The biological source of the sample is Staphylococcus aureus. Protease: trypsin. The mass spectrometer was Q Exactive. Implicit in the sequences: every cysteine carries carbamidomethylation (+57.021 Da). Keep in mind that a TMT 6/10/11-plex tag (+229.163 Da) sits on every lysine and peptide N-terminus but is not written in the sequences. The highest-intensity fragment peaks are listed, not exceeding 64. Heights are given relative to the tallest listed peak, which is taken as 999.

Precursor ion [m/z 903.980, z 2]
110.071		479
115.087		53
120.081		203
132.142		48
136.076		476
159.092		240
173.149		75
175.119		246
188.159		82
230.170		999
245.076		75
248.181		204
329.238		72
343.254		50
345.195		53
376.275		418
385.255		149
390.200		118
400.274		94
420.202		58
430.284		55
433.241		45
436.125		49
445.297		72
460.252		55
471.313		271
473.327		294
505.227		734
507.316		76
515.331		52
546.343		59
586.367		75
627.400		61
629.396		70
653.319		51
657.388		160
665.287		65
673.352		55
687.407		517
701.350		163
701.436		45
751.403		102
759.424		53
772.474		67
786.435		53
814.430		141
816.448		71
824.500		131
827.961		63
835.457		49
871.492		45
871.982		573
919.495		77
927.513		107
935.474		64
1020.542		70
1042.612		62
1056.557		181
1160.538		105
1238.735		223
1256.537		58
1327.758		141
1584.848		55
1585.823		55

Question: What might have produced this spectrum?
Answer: CDPVILEPM[Oxidation]MK (95%)

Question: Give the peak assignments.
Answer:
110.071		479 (?)
115.087		53 (?)
120.081		203 (?)
132.142		48 (?)
136.076		476 (?)
159.092		240 (?)
173.149		75 (?)
175.119		246 (?)
188.159		82 (?)
230.170		999 (intact tag)
245.076		75 (?)
248.181		204 (?)
329.238		72 (?)
343.254		50 (?)
345.195		53 (?)
376.275		418 (y1)
385.255		149 (?)
390.200		118 (b1)
400.274		94 (?)
420.202		58 (?)
430.284		55 (?)
433.241		45 (?)
436.125		49 (?)
445.297		72 (?)
460.252		55 (?)
471.313		271 (?)
473.327		294 (?)
505.227		734 (b2)
507.316		76 (y2)
515.331		52 (?)
546.343		59 (?)
586.367		75 (?)
627.400		61 (?)
629.396		70 (?)
653.319		51 (?)
657.388		160 (?)
665.287		65 (?)
673.352		55 (a4)
687.407		517 (y4-CH4SO)
701.350		163 (b4)
701.436		45 (?)
751.403		102 (y4)
759.424		53 (?)
772.474		67 (?)
786.435		53 (a5)
814.430		141 (b5)
816.448		71 (y5-CH4SO)
824.500		131 (?)
827.961		63 (?)
835.457		49 (?)
871.492		45 (?)
871.982		573 (precursor-CH4SO++)
919.495		77 (?)
927.513		107 (b6)
935.474		64 (?)
1020.542		70 (?)
1042.612		62 (y7-CH4SO)
1056.557		181 (b7)
1160.538		105 (?)
1238.735		223 (y9-CH4SO)
1256.537		58 (?)
1327.758		141 (?)
1584.848		55 (?)
1585.823		55 (?)

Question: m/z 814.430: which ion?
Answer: The signal at m/z 814.430 is annotated b5: the first 5 residues (CDPVI), charge 1+.

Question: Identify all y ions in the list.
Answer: y1, y2 and y4.

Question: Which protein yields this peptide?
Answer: Elongation factor G (fusA, P68790), residues 596 to 606; number of other genes with the same peptide: 1.

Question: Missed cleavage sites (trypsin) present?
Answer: There are none.